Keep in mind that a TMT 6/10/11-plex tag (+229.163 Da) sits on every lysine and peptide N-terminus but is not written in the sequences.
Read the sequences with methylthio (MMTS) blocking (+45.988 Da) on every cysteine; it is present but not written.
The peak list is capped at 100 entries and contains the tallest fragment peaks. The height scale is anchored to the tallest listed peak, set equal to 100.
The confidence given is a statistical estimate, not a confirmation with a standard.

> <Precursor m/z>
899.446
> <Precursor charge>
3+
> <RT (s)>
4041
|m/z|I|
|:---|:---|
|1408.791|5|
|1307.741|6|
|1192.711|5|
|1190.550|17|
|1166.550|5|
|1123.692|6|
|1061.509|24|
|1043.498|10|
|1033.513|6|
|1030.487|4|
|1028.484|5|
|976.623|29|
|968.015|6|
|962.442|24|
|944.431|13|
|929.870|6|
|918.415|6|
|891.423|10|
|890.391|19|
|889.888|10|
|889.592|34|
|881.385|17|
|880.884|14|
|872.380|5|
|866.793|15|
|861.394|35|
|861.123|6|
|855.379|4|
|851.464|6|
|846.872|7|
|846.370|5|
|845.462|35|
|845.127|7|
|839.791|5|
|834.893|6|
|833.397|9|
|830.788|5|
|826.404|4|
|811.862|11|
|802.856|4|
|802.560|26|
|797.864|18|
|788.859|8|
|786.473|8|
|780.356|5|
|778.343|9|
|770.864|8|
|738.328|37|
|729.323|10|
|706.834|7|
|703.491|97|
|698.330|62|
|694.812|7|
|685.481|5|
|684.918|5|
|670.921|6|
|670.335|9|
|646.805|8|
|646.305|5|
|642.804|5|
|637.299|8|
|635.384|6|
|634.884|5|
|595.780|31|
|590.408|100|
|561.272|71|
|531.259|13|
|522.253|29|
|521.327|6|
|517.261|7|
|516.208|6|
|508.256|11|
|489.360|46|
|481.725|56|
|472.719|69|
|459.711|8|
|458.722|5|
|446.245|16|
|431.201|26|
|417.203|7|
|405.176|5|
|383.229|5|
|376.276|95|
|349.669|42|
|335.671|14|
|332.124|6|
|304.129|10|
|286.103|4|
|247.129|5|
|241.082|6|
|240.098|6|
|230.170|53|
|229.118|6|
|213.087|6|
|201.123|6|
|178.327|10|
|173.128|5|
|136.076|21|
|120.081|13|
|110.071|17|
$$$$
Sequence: TDDHYTVETDS[+79.9663]FSSVLTIK
ID confidence: fair
Competing matches: TDDHYTVET[+79.9663]DSFSSVLTIK (speculative)
Localization is not certain.
Observed mass: 2695.316 Da
Matched peaks (first sequence): [(376.276, "y1"), (489.360, "y2"), (590.408, "y3"), (703.491, "y4"), (802.560, "y5"), (889.592, "y6"), (976.623, "y7"), (1123.692, "y8"), (446.245, "b2"), (561.272, "b3"), (698.330, "b4"), (349.669, "b4++"), (861.394, "b5"), (431.201, "b5++"), (962.442, "b6"), (481.725, "b6++"), (1061.509, "b7"), (531.259, "b7++"), (1190.550, "b8"), (595.780, "b8++"), (646.305, "b9++"), (685.481, "y4-H2O"), (1192.711, "y9-H3PO4"), (1307.741, "y10-H3PO4"), (1408.791, "y11-H3PO4"), (944.431, "b6-H2O"), (472.719, "b6-H2O++"), (1043.498, "b7-H2O"), (522.253, "b7-H2O++"), (637.299, "b9-H2O++"), (694.812, "b10-H2O++"), (738.328, "b11-H3PO4++"), (811.862, "b12-H3PO4++"), (855.379, "b13-H3PO4++"), (670.335, "a4"), (833.397, "a5"), (1033.513, "a7"), (173.128, "internal TV-CO"), (201.123, "internal TV"), (229.118, "internal VE"), (110.071, "imm(H)"), (120.081, "imm(F)"), (136.076, "imm(Y)"), (230.170, "cleaved tag"), (646.805, "b9++ iso1")]

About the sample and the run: The biological source of the sample is Mus musculus. Sample details: strain: C57BL/6J; material: quadriceps muscle; extract: TiO2 phosphopeptide enrichment (acetyl-lysine flow-through); sex: male; mixed groups: young, aged, aged + Corylin, pooled reference. The digest was prepared with trypsin. MS used: Orbitrap Fusion Lumos.